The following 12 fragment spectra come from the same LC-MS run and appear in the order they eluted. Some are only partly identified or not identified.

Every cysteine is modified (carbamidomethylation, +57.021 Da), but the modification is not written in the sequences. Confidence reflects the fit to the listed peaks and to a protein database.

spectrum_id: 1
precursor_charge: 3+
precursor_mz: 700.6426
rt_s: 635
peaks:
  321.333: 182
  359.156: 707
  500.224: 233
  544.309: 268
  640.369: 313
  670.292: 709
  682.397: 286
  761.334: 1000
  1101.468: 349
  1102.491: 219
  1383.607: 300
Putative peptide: RRECDNPAPQN[Deamidated]GGASCPGR (confidence 60%)
Measured neutral mass: 2098.906 Da
Ions assigned: [(761.33, "y8"), (1101.47, "y11"), (1383.61, "y14"), (359.16, "b5++"), (500.22, "b8++"), (670.29, "b11++")]

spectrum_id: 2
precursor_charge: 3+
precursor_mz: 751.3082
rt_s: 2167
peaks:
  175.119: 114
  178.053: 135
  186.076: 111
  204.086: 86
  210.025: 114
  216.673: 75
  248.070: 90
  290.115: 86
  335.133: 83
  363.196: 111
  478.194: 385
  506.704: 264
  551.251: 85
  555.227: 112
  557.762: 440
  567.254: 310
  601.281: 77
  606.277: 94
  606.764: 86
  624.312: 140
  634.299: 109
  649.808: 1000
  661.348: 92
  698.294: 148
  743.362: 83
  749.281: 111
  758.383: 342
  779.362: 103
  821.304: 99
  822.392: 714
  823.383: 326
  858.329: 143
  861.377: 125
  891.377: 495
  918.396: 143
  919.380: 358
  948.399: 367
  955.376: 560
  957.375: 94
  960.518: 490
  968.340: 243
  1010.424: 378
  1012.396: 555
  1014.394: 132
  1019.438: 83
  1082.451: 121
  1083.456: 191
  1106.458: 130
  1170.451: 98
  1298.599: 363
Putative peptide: KEDSCQ[Deamidated]LGYSAGPCMGM[Oxidation]TSR (confidence 65%); or KEDSCQLGYSAGPCMGM[Oxidation]TSR picked at isotope +1 (confidence 10%)
Either deamidation, or the instrument picked a heavier isotope.
Measured neutral mass: 2250.903 Da
Ions assigned (best match): [(175.12, "y1"), (363.20, "y3"), (567.25, "y5"), (698.29, "y6"), (858.33, "y7"), (955.38, "y8"), (478.19, "y8++"), (1012.40, "y9"), (506.70, "y9++"), (1170.45, "y11"), (749.28, "b6"), (919.38, "b8"), (1082.45, "b9"), (634.30, "y6-CH4SO"), (891.38, "y8-CH4SO"), (948.40, "y9-CH4SO"), (1019.44, "y10-CH4SO")]

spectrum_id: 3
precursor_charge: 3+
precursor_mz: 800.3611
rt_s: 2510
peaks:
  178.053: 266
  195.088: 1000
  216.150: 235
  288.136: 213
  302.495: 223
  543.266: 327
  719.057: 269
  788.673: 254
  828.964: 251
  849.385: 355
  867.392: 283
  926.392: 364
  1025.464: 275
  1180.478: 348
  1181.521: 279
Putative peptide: GHGHRNGTGHGNSTHHGPEYMR picked at isotope +3 (confidence 55%)
Measured neutral mass: 2398.061 Da (M+3 peak)
Ions assigned: [(926.39, "y17++"), (195.09, "b2")]

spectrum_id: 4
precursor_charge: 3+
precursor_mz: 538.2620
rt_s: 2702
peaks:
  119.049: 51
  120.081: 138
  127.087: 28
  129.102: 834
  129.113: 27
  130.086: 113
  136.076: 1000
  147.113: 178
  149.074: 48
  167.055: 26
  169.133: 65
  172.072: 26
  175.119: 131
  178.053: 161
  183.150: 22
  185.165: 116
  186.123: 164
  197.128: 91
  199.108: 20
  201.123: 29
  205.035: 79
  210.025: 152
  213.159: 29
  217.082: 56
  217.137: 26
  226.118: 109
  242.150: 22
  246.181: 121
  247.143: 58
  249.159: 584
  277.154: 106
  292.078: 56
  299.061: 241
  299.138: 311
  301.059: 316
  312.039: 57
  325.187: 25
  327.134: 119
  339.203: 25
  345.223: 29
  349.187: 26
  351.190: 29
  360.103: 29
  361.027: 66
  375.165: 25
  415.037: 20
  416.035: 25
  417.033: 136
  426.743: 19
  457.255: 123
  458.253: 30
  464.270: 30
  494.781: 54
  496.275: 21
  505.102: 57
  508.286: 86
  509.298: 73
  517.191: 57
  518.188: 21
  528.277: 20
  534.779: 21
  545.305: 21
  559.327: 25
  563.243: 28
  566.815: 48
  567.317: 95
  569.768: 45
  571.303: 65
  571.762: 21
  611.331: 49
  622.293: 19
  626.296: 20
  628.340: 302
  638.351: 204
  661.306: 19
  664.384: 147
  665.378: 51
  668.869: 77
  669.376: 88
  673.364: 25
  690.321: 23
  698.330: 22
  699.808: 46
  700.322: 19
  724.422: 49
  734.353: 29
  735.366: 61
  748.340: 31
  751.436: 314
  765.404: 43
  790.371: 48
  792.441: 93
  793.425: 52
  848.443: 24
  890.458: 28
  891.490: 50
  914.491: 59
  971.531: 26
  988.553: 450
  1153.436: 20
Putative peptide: none found
Measured neutral mass: 1611.764 Da

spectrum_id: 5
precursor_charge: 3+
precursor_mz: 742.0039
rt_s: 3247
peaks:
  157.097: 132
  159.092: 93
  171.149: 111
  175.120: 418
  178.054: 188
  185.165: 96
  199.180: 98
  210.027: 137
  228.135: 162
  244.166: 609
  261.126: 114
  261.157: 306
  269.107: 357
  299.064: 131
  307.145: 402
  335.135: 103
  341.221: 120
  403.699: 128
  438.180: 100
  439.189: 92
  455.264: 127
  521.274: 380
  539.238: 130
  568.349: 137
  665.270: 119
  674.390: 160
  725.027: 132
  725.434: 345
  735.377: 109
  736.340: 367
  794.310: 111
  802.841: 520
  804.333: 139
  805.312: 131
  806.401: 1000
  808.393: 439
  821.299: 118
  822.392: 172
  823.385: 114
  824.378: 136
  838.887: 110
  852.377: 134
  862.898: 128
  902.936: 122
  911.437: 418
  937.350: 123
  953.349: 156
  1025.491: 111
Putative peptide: SSNNPHSPIVEEFQVPYNK + a calcium ion in place of two protons (+37.947 Da) (site open) (confidence 40%)
Measured neutral mass: 2222.990 Da
Ions assigned: [(261.16, "y2"), (521.27, "y4"), (862.90, "y14++"), (911.44, "y15++"), (1025.49, "y17++"), (665.27, "b12++"), (802.84, "b14++"), (852.38, "b15++"), (804.33, "b8-NH3"), (736.34, "precursor-NH3+++")]

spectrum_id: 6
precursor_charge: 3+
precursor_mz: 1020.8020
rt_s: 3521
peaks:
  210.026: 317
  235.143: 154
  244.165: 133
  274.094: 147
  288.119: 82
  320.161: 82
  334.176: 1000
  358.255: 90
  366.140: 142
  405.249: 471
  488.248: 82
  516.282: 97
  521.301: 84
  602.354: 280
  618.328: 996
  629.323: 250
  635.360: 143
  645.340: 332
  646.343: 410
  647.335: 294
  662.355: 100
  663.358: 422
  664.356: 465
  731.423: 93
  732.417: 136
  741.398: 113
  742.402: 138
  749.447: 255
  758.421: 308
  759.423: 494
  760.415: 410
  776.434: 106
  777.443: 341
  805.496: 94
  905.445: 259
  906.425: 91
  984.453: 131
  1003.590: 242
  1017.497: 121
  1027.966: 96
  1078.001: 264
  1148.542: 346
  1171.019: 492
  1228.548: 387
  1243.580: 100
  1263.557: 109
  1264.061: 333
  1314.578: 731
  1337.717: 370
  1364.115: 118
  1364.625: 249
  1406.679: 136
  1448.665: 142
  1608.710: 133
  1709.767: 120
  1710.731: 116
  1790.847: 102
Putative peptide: LGYVTADGETSGSITCGKDGWSAQ[Deamidated]PTCIK (confidence 85%)
Mods: deamidation on Q24
From protein: Complement factor H (CFH, P08603)
Measured neutral mass: 3059.384 Da
Stretches of unproven order: L1-Y3, G8-E9, T10-I14, G17-K18, G20-W21, S22-Q24, P25-K29
Ions assigned: [(618.33, "y5"), (905.45, "y8"), (1148.54, "y10"), (1263.56, "y11"), (1448.67, "y13"), (1608.71, "y14"), (1709.77, "y15"), (1078.00, "y20++"), (1171.02, "y22++"), (1228.55, "y23++"), (1264.06, "y24++"), (1314.58, "y25++"), (1364.12, "y26++"), (334.18, "b3"), (906.43, "b9"), (516.28, "b5-H2O"), (288.12, "TAD internal"), (320.16, "GYV internal"), (1364.63, "y26++ 13C")]

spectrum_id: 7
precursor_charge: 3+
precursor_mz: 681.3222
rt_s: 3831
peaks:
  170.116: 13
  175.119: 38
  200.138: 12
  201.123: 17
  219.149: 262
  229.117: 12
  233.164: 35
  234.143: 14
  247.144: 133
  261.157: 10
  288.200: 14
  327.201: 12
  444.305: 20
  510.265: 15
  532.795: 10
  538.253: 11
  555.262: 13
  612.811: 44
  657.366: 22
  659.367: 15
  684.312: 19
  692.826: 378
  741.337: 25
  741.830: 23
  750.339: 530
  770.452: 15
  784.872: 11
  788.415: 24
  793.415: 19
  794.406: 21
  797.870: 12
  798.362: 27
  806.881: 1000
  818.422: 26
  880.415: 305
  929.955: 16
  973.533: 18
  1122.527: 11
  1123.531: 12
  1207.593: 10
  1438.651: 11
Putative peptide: unidentified
Measured neutral mass: 2040.945 Da

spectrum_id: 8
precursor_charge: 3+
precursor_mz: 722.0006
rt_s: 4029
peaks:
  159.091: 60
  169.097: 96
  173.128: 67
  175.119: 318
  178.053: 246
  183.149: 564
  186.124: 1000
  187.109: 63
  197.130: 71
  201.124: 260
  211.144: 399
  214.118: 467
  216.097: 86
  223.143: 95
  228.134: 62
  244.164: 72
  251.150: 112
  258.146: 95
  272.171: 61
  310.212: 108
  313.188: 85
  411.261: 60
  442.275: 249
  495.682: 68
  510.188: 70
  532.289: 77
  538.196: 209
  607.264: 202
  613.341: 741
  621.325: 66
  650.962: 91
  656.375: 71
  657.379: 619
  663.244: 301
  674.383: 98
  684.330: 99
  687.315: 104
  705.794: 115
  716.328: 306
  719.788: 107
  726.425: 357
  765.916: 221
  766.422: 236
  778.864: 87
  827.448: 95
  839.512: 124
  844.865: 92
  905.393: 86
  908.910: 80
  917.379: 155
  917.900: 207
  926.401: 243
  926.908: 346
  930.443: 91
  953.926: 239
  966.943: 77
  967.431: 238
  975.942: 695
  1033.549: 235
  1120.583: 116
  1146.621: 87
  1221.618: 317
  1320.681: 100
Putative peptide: NVVYTCNEGYSLIGNPVAR with a potassium ion in place of a proton (+37.956 Da) (unlocalised) (confidence 90%)
From protein: Complement component C7 (C7, P10643)
Measured neutral mass: 2162.980 Da
Ions assigned: [(175.12, "y1"), (442.28, "y4"), (613.34, "y6"), (726.43, "y7"), (839.51, "y8"), (1146.62, "y11"), (844.87, "y15++"), (926.40, "y16++"), (975.94, "y17++"), (650.96, "y17+++"), (214.12, "b2"), (313.19, "b3"), (917.90, "y16-NH3++"), (966.94, "y17-H2O++"), (967.43, "y17-NH3++"), (186.12, "a2"), (716.33, "precursor-NH3+++"), (173.13, "SL-CO internal"), (197.13, "PV internal"), (201.12, "SL internal"), (926.91, "y16++ 13C")]

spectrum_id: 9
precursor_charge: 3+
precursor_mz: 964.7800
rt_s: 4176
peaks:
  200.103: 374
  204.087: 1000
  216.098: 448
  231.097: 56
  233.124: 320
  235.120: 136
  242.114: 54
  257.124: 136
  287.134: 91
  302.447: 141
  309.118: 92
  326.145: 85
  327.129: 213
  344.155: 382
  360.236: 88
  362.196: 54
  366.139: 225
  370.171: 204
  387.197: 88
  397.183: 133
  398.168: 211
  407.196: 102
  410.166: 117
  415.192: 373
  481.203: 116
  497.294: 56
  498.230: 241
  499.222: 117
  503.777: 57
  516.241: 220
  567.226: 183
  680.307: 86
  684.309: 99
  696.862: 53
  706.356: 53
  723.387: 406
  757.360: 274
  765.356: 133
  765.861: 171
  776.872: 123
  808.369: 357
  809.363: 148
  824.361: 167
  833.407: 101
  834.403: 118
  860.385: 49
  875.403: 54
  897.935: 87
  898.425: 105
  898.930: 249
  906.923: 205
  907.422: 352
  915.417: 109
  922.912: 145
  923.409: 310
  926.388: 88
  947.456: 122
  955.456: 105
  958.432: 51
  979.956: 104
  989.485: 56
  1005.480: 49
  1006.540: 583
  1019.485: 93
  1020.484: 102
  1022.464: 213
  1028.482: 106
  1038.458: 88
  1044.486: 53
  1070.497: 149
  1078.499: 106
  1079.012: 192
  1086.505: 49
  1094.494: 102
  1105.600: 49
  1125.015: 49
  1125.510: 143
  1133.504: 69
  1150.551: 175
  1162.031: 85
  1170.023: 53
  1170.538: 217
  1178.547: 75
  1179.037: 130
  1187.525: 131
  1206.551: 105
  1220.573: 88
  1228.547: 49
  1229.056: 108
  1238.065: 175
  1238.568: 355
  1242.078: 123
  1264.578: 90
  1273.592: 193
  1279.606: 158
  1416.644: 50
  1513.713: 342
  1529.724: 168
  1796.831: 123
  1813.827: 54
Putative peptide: AVPPPQPQM[Oxidation]FGEELPDAQDGEQPGPSR picked at isotope +2 (confidence 20%); or AVPPPQPQMFGEELPDAQDGEQP[Oxidation]GPSR picked at isotope +2 (confidence 15%); or M[Oxidation]SRPSSVSPRQPAPGGGGGGGPSPCGPGGGGR picked at isotope +1 (confidence 10%); or AVPPPQPQ[Deamidated]M[Oxidation]FGEELPDAQDGEQPGPSR picked at isotope +1 (confidence 5%)
Measured neutral mass: 2891.318 Da (M+2 peak)
Ions assigned (best match): [(1070.50, "y10"), (1038.46, "y19++"), (200.10, "y4-NH3++"), (958.43, "precursor-NH3+++")]

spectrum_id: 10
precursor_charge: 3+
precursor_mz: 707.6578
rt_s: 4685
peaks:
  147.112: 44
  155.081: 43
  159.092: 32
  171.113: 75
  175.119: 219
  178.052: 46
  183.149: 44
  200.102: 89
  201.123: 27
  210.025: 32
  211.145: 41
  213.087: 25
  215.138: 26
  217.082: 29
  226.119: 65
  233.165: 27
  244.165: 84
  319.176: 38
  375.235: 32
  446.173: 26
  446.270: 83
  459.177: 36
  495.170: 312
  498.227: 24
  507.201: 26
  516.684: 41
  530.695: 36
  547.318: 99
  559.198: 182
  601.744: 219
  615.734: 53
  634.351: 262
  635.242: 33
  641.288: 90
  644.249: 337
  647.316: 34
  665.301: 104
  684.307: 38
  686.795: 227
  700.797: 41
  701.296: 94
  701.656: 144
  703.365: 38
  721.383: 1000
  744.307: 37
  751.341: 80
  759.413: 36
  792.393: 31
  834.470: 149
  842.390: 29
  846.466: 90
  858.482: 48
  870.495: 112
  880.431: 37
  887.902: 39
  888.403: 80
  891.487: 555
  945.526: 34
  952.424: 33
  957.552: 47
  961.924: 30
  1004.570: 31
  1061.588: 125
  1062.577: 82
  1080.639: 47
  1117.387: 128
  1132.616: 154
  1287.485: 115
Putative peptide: AGAFCLSEDAGLGISSTASLR and a calcium ion in place of two protons (+37.947 Da), position not fixed by the fragments (confidence 90%)
Measured neutral mass: 2119.952 Da
Ions assigned: [(175.12, "y1"), (375.24, "y3"), (446.27, "y4"), (547.32, "y5"), (634.35, "y6"), (721.38, "y7"), (834.47, "y8"), (891.49, "y9"), (1004.57, "y10"), (1061.59, "y11"), (1132.62, "y12"), (751.34, "y15++"), (887.90, "y17++"), (641.29, "y18+++"), (200.10, "b3"), (507.20, "b5"), (1117.39, "b11"), (1287.49, "b13"), (703.37, "y7-H2O"), (952.42, "y18-H2O++"), (701.66, "precursor-H2O+++"), (171.11, "GL internal"), (201.12, "LS internal"), (888.40, "y17++ 13C")]

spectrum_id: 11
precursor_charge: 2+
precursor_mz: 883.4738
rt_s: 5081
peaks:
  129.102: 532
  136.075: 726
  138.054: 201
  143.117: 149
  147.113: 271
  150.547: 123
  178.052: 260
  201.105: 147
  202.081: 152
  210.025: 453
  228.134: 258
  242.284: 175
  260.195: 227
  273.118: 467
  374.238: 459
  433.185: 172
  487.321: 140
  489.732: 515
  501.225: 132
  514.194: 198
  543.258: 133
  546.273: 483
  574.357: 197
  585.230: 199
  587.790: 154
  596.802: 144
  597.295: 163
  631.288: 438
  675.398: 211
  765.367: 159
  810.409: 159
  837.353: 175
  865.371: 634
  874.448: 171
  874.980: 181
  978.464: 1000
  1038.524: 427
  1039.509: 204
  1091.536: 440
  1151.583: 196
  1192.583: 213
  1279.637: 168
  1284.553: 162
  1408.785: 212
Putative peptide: M[Oxidation]VE[Dehydrated]TTAYALLTSLNLK (confidence 60%); or M[Oxidation]VETT[Dehydrated]AYALLTSLNLK (confidence 15%); or M[Oxidation]VET[Dehydrated]TAYALLTSLNLK (confidence 15%)
The fragments leave the site open.
From protein: Complement C5 (C5, P01031)
Measured neutral mass: 1764.933 Da
Ions assigned (best match): [(147.11, "y1"), (260.20, "y2"), (374.24, "y3"), (487.32, "y4"), (574.36, "y5"), (675.40, "y6"), (1408.79, "y13"), (865.37, "b8"), (978.46, "b9"), (1091.54, "b10"), (1192.58, "b11"), (1279.64, "b12"), (129.10, "y1-H2O"), (228.13, "LN internal"), (136.08, "immonium Y")]

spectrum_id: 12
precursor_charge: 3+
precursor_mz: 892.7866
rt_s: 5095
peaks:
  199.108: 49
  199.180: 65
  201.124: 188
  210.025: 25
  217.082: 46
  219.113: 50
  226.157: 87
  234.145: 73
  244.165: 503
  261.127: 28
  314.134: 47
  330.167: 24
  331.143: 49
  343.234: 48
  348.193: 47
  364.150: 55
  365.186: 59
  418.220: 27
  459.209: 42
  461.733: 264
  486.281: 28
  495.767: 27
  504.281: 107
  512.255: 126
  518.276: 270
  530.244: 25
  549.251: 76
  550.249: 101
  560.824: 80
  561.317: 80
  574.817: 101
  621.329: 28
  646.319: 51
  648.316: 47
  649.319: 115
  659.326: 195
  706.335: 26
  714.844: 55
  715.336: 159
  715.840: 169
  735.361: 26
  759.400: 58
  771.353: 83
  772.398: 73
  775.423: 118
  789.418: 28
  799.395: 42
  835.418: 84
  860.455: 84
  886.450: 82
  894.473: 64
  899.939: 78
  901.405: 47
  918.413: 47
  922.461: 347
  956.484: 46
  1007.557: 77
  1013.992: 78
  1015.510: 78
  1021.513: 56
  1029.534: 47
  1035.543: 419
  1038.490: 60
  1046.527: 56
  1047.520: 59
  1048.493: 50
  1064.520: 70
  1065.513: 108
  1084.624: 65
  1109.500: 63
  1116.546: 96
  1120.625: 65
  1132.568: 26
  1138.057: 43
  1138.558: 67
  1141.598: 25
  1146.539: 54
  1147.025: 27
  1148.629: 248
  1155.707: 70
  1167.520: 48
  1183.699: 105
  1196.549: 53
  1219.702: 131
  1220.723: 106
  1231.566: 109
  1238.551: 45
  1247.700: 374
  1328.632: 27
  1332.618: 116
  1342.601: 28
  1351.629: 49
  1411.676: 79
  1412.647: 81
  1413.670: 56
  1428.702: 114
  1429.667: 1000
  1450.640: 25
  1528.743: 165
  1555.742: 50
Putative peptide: FNRPFLM[Oxidation]IIVPTDTQ[Deamidated]NIFFMSK (confidence 95%)
Mods: oxidation on M7 and deamidation on Q15
From protein: Alpha-1-antichymotrypsin (SERPINA3, P01011)
Measured neutral mass: 2675.338 Da
Stretches of unproven order: F1-R3, P4-L6, T14-Q15, S21-K22
Ions assigned: [(234.15, "y2"), (365.19, "y3"), (512.26, "y4"), (659.33, "y5"), (330.17, "y5++"), (772.40, "y6"), (886.45, "y7"), (1116.55, "y9"), (1231.57, "y10"), (1332.62, "y11"), (1429.67, "y12"), (715.34, "y12++"), (1528.74, "y13"), (418.22, "b3"), (775.42, "b6"), (922.46, "b7"), (461.73, "b7++"), (1035.54, "b8"), (518.28, "b8++"), (1148.63, "b9"), (574.82, "b9++"), (1247.70, "b10"), (1412.65, "y12-NH3"), (706.34, "y12-H2O++"), (1084.62, "b9-CH4SO"), (1183.70, "b10-CH4SO"), (1007.56, "a8"), (1219.70, "a10"), (199.11, "PT internal"), (217.08, "TD internal"), (261.13, "LM[Oxidation] internal"), (314.13, "PTD internal"), (715.84, "y12++ 13C")]

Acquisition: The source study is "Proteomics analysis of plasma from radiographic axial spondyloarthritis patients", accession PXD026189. The biological source of the sample is Homo sapiens. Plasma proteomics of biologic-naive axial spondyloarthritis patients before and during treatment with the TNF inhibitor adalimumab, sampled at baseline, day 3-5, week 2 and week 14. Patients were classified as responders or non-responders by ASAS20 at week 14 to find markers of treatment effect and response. Protease: trypsin. Measurements were performed with Q Exactive HF as the instrument.